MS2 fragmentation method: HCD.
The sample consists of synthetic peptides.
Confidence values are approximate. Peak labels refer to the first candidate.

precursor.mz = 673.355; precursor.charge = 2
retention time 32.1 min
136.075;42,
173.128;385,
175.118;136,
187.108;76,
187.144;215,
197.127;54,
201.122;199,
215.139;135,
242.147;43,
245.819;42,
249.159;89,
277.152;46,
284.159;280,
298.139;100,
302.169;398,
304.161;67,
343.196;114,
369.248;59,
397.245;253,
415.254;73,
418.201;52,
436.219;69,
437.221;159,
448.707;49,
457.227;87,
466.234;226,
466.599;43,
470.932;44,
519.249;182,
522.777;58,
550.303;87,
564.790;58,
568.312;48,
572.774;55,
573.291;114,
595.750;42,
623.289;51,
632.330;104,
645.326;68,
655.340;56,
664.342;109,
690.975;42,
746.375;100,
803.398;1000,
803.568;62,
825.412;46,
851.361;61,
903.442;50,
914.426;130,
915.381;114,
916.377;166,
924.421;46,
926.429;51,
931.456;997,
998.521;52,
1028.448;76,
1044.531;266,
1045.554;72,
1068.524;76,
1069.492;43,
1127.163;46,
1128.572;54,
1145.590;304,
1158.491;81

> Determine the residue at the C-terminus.
Arginine, symbol R.

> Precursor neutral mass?
The expression (m/z − 1.00728) × 2 evaluates to 1344.695 Da.

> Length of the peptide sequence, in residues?
Number of residues: 12.

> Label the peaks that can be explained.
175.118 -> y1 +R; 304.161 -> y2 +E; 418.201 -> y3 +N; 519.249 -> y4 +T; 632.330 -> y5 +L; 746.375 -> y6 +N; 803.398 -> y7 +G; 931.456 -> y8 +Q; 466.234 -> y8^2; 1044.531 -> y9 +I; 522.777 -> y9^2; 1145.590 -> y10 +T; 573.291 -> y10^2; 201.122 -> b2 +SI; 302.169 -> b3 +T; 415.254 -> b4 +I; 914.426 -> y8-17; 457.227 -> y8-18^2; 1128.572 -> y10-17; 564.790 -> y10-17^2; 284.159 -> b3-18; 397.245 -> b4-18; 173.128 -> a2; 664.342 -> precursor-18^2; 187.144 -> internal IT-28; 197.127 -> internal IT-18; 215.139 -> internal IT; 242.147 -> internal IQ; 343.196 -> internal TIQ

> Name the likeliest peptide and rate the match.
SITIQGNLTNER
Reliability: confident
Could also be: nothing close

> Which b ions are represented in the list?
b2, b3 and b4.

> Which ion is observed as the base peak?
At m/z 803.398: y7, corresponding to the last 7 residues (GNLTNER), charge 1+.

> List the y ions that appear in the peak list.
y1, y2, y3, y4, y5, y6, y7, y8, y9 and y10.